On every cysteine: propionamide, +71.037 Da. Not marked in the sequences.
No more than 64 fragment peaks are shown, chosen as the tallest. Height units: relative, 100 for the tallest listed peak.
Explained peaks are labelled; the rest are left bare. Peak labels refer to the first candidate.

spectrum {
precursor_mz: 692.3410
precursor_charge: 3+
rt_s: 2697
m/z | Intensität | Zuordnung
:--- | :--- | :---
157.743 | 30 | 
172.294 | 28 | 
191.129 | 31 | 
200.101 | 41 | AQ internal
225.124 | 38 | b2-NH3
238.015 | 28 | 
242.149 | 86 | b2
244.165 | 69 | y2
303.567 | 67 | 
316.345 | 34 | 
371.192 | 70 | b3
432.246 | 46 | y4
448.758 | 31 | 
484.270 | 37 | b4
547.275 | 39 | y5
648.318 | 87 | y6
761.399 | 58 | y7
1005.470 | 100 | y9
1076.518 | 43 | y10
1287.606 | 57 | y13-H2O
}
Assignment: LQEISAQAGTADELTDSTPK [very high]
PTMs: none
Molecular formula: C86H143N23O36
Species: Bos taurus
Neutral mass: 2074.001 Da
Residues the ladder does not order: L1-Q2, S5-T10, D12-E13, S17-T18, P19-K20

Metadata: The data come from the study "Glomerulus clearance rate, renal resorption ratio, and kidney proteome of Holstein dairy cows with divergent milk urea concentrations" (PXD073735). The sample analysed here came from Bos taurus. Conditions of this sample: strain: German Holstein; material: kidney cortex and medulla; medium: total mixed ration, 15% crude protein. Digested with trypsin. Data acquired on Q Exactive HF.